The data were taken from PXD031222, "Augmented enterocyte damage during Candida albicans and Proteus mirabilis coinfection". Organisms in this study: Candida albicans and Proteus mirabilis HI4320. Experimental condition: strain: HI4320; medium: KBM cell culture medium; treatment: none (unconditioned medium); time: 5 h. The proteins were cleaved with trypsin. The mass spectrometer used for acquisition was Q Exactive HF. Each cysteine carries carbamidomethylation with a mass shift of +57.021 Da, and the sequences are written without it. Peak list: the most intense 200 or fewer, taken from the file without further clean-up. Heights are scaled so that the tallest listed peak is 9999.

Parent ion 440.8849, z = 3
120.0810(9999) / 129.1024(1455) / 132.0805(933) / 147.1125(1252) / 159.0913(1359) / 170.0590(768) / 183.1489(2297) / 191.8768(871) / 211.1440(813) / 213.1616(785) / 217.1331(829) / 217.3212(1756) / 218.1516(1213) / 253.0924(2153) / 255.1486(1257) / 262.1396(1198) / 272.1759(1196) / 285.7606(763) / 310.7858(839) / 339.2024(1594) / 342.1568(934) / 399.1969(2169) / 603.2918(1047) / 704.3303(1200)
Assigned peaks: {"147.1125": "y1 +K", "262.1396": "y2 +D", "399.1969": "y3 +H", "603.2918": "y5 +GF", "704.3303": "y6 +T", "129.1024": "y1-H2O", "217.1331": "a2", "183.1489": "int. PL-CO", "211.1440": "int. PL", "253.0924": "int. HD", "339.2024": "int. PLQ", "342.1568": "int. GFH", "120.0810": "immonium F"}
Proposed peptides:
1. FPLQMTGFHDK: 0.99
Modifications: none; Molecular formula: C61H89N15O16S; Theoretical neutral mass: 1319.6332 Da; Neutral mass: 1319.633 Da; Order not shown by the fragments: F1-M5, G7-F8